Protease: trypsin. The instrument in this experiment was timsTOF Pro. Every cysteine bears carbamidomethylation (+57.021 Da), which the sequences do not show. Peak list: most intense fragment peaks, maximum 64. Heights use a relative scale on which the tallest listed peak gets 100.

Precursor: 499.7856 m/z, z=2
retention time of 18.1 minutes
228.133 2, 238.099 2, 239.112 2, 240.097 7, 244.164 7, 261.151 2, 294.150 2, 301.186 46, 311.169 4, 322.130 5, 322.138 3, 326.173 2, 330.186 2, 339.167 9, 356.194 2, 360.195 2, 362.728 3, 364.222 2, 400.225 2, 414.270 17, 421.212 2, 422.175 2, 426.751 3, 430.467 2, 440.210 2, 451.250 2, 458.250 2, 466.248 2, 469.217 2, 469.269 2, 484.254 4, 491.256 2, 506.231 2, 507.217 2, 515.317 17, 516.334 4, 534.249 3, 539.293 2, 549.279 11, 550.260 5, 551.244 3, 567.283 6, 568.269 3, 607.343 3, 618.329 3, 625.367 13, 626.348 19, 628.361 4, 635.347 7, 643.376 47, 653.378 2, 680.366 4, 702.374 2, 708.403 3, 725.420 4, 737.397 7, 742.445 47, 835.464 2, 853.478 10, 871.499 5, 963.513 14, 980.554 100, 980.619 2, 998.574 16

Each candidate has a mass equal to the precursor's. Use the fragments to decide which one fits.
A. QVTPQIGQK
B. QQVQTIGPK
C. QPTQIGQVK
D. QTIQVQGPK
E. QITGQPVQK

Pick B, QQVQTIGPK. How many b and y ions match? 1 for A, 8 for B, 0 for C, 2 for D and 1 for E.

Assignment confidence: 0.99
Identified fragments:
228.133  internal QV
239.112  b2-H2O
240.097  b2-NH3
244.164  y2
301.186  y3
339.167  b3-NH3
356.194  b3
414.270  y4
426.751  y8-H2O++
484.254  b4
515.317  y5
567.283  b5-H2O
568.269  b5-NH3
625.367  y6-H2O
626.348  y6-NH3
643.376  y6
680.366  b6-H2O
725.420  y7-NH3
737.397  b7-H2O
742.445  y7
853.478  y8-NH3